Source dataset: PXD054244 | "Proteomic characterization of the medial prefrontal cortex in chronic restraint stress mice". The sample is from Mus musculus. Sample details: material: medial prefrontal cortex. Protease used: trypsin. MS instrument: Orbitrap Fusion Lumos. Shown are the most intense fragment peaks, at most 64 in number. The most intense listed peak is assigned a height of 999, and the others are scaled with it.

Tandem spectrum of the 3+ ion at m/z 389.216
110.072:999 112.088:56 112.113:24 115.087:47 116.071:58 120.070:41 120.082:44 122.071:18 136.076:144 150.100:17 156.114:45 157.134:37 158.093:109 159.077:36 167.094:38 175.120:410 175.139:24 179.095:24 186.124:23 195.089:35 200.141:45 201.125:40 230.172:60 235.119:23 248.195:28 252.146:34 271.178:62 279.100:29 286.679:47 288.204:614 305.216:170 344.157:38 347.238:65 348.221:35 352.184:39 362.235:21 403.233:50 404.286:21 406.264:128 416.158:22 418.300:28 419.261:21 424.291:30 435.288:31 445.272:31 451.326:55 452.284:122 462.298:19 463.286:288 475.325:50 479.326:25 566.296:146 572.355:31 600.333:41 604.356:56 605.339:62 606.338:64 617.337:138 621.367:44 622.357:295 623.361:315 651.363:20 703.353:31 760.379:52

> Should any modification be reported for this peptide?
Yes. What should be reported: a TMTpro tag on the N-terminus.

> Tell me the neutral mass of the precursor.
First m/z − 1.00728, then × 3: 1164.626 Da.

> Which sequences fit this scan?
(tmtpro)-TGHYDLR (confident)

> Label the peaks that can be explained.
110.072: Imm-H; 112.088: Imm-R-NH3; 136.076: Imm-Y; 158.093: y1-NH3; 167.094: internal GH-CO; 175.120: y1; 195.089: internal GH; 271.178: y2-NH3; 279.100: internal YD; 288.204: y2; 305.216: intact tag; 352.184: y5^2+; 403.233: y3; 406.264: b1; 416.158: internal HYD; 435.288: a2; 445.272: b2-H2O; 463.286: b2; 566.296: y4; 572.355: a3; 703.353: y5; 760.379: y6

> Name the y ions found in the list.
y1, y2, y3, y4, y5 and y6.

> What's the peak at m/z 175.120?
The peak at m/z 175.120 belongs to y1, i.e. the last residue (R), charge 1+.

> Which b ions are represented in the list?
b1 and b2.